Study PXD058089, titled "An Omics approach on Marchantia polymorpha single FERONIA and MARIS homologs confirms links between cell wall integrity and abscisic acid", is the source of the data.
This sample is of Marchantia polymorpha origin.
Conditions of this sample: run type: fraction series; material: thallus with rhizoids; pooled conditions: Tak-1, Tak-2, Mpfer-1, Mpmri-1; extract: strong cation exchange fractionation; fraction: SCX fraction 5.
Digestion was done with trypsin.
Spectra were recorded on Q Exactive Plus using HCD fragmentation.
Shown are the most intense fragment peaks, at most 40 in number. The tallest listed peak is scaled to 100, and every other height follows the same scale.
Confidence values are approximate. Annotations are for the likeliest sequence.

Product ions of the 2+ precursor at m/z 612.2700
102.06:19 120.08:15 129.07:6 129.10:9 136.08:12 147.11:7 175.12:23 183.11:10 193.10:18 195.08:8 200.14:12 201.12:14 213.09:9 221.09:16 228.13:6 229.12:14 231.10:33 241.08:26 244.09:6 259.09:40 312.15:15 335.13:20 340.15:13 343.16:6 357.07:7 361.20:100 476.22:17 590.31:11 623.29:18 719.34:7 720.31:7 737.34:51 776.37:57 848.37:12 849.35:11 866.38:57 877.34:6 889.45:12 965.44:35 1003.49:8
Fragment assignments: 175.12 (y1 +R) | 361.20 (y2 +W) | 476.22 (y3 +D) | 623.29 (y4 +F) | 737.34 (y5 +N) | 866.38 (y6 +E) | 965.44 (y7 +V) | 259.09 (b2 +EE) | 720.31 (y5-NH3) | 848.37 (y6-H2O) | 849.35 (y6-NH3) | 241.08 (b2-H2O) | 340.15 (b3-H2O) | 102.06 (a1) | 231.10 (a2) | 201.12 (internal-EV-CO) | 229.12 (internal-EV) | 244.09 (internal-EN) | 343.16 (internal-VEN) | 120.08 (imm. F)
Proposed sequence: EEVENFDWR
How sure: high
Modified residues: none
Molecular formula: C54H74N14O19
Calculated monoisotopic mass: 1222.5255 Da
Cleavages seen: 7 of 8
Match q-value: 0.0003
Organism: Marchantia polymorpha
Measured neutral mass: 1222.525 Da
Probably mixed in: GYNIGELAAC(cam)R, 2+, precursor 612.30. Ions: 221.09 (b2) | 335.13 (b3) | 590.31 (y5) | 719.34 (y6) | 776.37 (y7) | 889.45 (y8) | 1003.49 (y9)